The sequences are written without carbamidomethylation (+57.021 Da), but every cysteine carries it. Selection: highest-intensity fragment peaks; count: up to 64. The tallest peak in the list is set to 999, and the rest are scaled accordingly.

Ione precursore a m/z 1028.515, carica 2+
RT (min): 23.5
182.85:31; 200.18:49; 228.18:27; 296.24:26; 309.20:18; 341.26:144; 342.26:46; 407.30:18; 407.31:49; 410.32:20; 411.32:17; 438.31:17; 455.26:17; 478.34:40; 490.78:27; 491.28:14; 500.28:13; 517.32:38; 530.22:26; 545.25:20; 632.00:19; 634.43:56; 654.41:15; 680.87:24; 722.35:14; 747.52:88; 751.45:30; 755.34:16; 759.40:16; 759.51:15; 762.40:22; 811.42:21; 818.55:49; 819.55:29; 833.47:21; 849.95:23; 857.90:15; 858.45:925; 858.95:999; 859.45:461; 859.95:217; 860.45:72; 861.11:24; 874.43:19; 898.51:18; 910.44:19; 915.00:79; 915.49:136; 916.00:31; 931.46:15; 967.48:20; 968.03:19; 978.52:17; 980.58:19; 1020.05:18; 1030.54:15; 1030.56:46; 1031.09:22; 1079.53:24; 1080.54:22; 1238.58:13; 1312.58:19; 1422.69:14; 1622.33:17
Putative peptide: NILPPVLACFGDQNDQVR [very strong]
Modifications: only the fixed ones
Molecular formula: C89H142N26O28S
Calculated monoisotopic mass: 2055.0208 Da
Matched intensity: 34%
Backbone bonds with an ion: 9 of 17
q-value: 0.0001
Protein's organism: Saccharomyces cerevisiae
Precursor neutral mass: 2055.015 Da
Order taken from the database: N1-I2, P5-V6, C9-F10, Q13-R18
Ions assigned:
* 200.18 = a2
* 228.18 = b2
* 341.26 = b3
* 438.31 = b4
* 634.43 = b6
* 747.52 = b7
* 759.40 = y6
* 818.55 = b8
* 819.55 = b8 isotope
* 858.45 = y15 2+
* 874.43 = y7
* 915.00 = y16 2+
* 931.46 = y8

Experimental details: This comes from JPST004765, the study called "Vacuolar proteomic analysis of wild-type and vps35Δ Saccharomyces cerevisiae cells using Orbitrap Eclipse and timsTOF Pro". Species sampled: Saccharomyces cerevisiae. Conditions of this sample: strain: BY4741; material: isolated vacuoles; genotype: vps35 deletion; time: stationary phase. Digest: trypsin. Fragment m/z values are accurate only to about 0.5.